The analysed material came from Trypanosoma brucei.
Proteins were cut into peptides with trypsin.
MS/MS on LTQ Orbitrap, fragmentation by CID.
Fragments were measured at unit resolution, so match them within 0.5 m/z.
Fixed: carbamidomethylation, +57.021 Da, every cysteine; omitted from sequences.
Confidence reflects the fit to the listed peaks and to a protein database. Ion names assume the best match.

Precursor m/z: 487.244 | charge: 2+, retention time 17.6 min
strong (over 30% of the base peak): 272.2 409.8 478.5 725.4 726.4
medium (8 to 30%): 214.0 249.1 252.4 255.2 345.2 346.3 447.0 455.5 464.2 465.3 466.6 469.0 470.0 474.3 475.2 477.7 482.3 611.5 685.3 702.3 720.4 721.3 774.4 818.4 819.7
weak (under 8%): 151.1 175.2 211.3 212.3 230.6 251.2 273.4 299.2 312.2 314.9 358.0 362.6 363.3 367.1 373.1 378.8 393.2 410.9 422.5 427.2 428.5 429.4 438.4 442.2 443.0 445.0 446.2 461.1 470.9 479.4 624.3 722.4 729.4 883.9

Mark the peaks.
175.2 = y1 | 272.2 = y2 | 482.3 = y4 | 611.5 = y5 | 725.4 = y6 | 249.1 = b2 | 702.3 = b6 | 255.2 = y2-NH3 | 465.3 = y4-NH3 | 345.2 = b3-H2O | 475.2 = b4-NH3 | 685.3 = b6-NH3 | 464.2 = a4 | 478.5 = p-H2O 2+ | 726.4 = y6 iso1

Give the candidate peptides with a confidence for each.
TM(ox)NEPLPR (99%)